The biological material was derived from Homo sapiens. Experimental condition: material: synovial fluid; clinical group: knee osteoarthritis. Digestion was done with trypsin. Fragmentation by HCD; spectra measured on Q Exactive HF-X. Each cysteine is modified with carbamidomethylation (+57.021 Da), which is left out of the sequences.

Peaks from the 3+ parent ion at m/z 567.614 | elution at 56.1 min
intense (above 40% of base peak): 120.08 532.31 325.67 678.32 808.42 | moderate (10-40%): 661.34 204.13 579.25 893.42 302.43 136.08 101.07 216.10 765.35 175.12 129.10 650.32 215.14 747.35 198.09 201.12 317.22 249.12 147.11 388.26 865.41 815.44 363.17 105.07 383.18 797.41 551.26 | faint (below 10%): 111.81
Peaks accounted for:
147.11 → y1 +K
204.13 → y2 +G
317.22 → y3 +L
388.26 → y4 +A
532.31 → y6 +GS
661.34 → y7 +E
808.42 → y8 +F
579.25 → b5
678.32 → b6 +V
765.35 → b7 +S
383.18 → b7 2+
893.42 → b8 +Q
129.10 → y1-H2O
747.35 → b7-H2O
551.26 → a5
650.32 → a6
865.41 → a8
198.09 → int(SQ-H2O)
216.10 → int(SQ)
363.17 → int(SQF)
101.07 → imm(Q)
120.08 → imm(F)
136.08 → imm(Y)
Peptide candidates:
1. SGRDYVSQFEGSALGK [0.99]
Formula: C73H113N21O26 | Backbone bonds with an ion: 10 of 15 | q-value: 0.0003 | Measured neutral mass: 1699.820 Da | Termini: one end was not made by the enzyme